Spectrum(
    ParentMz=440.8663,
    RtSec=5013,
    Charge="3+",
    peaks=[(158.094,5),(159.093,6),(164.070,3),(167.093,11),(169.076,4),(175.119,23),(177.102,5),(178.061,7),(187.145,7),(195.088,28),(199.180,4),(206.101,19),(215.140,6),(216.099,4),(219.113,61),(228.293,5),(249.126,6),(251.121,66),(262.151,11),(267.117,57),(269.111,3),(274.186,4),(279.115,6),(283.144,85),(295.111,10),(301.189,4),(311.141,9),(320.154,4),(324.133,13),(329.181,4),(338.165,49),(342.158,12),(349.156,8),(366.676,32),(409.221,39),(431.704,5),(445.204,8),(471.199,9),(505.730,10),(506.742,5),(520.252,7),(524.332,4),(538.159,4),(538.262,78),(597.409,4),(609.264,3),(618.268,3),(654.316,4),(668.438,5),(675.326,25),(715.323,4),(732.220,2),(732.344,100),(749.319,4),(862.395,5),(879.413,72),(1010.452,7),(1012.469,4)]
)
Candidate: FYMFGHEFSR
Chance of being right: 99%
Formula: C63H81N15O15S
Explained intensity: 78%
Bonds covered: 8 of 9
Precursor neutral mass: 1319.577 Da
Residues whose order the peaks leave open: F1-Y2
Fragment assignments: 158.094: y1-NH3, 167.093: int GH-CO, 175.119: y1, 195.088: int GH, 251.121: int MF-CO, 262.151: y2, 267.117: int YM-CO, 279.115: int MF, 283.144: a2, 295.111: int YM, 311.141: b2, 324.133: int GHE, 338.165: y5^2, 342.158: int FGH, 366.676: y6^2, 409.221: y3, 471.199: int FGHE, 505.730: y8^2, 520.252: y4-H2O, 538.262: y4, 675.326: y5, 715.323: y6-NH3, 732.344: y6, 862.395: y7-NH3, 879.413: y7, 1010.452: y8

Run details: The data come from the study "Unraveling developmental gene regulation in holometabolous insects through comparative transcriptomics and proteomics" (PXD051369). The sample analysed here came from Bombyx mori. Conditions of this sample: material: whole animal; time: egg, freshly laid (white); stage: egg. The peptides result from digestion with trypsin. Instrument = Orbitrap Exploris 480; fragmentation = HCD.